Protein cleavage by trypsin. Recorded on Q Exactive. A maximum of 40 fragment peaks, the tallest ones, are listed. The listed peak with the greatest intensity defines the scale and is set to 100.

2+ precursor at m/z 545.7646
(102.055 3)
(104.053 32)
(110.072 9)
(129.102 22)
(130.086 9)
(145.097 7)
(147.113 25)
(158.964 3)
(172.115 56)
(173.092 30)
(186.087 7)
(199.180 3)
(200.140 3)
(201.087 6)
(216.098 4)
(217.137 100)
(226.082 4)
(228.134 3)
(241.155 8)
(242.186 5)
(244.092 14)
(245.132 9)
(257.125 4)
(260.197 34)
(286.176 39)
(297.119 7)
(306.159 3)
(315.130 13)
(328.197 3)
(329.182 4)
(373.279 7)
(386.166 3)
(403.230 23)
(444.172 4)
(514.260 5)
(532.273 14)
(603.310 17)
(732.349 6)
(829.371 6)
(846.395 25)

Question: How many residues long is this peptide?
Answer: 10 residues in total.

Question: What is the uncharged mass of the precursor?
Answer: Using (m/z − 1.00728) × 2, the mass is 1089.515 Da.

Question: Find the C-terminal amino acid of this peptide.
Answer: Lysine, i.e. K.

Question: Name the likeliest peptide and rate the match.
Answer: MINEAEGQAK
Estimated confidence: 99%

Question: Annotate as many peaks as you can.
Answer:
* 217.137 = a2
* 104.053 = M immonium
* 173.092 = int EA-CO
* 846.395 = y8
* 147.113 = y1
* 403.230 = y4
* 129.102 = y1-H2O
* 603.310 = y6
* 244.092 = int NE
* 532.273 = y5
* 315.130 = int NEA
* 245.132 = b2
* 130.086 = y1-NH3
* 186.087 = int GQ
* 297.119 = int NEA-H2O
* 201.087 = int EA
* 829.371 = y8-NH3
* 732.349 = y7
* 514.260 = y5-H2O
* 216.098 = int NE-CO
* 444.172 = int NEAE
* 226.082 = int NE-H2O
* 257.125 = int GQA
* 329.182 = y3-NH3
* 228.134 = int IN
* 102.055 = E immonium
* 200.140 = y2-H2O
* 328.197 = y3-H2O
* 386.166 = int AEGQ